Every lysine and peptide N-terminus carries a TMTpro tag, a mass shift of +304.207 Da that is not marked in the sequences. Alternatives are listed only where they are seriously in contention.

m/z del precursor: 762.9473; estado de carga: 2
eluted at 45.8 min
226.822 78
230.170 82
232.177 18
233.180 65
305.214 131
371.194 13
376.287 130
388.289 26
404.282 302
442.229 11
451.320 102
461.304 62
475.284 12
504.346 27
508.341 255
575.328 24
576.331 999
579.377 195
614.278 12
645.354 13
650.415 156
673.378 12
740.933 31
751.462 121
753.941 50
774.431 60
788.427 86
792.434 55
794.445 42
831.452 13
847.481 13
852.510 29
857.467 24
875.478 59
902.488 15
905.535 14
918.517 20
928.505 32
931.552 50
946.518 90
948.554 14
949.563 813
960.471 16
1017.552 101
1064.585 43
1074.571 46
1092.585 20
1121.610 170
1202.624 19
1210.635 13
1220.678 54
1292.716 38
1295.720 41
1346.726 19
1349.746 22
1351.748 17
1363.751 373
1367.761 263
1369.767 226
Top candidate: VGDPTTAAGK
Conf.: firm, 99%
Modified residues: only the fixed ones | Theoretical neutral mass: 1523.8805 Da | Precursor error: -0.3 ppm | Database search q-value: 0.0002 | Source protein: Dipeptidyl anminopeptidase (Bd2519, Q6MK90) | Taxon: Bdellovibrio bacteriovorus | Neutral mass: 1523.880 Da
Labelled peaks: {"y1": 451.320, "y2": 508.341, "y3": 579.377, "y4": 650.415, "y5": 751.462, "y6": 852.510, "y7": 949.563, "y7++": 475.284, "y8": 1064.585, "y9": 1121.610, "b1": 404.282, "b2": 461.304, "b3": 576.331, "b4": 673.378, "b5": 774.431, "b6": 875.478, "b7": 946.518, "b8": 1017.552, "b9": 1074.571, "y7-H2O": 931.552, "b6-H2O": 857.467, "b7-H2O": 928.505, "a1": 376.287, "a6": 847.481, "a7": 918.517, "prec-H2O++": 753.941, "internal PTTA": 371.194, "internal PTTAA": 442.229, "cleaved tag": 305.214}

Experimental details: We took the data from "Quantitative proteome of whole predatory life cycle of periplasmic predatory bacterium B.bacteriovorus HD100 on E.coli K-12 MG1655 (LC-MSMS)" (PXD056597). The sample originates from Bdellovibrio bacteriovorus HD100. The digest was prepared with trypsin. Measurements were performed with Orbitrap Fusion Lumos as the instrument.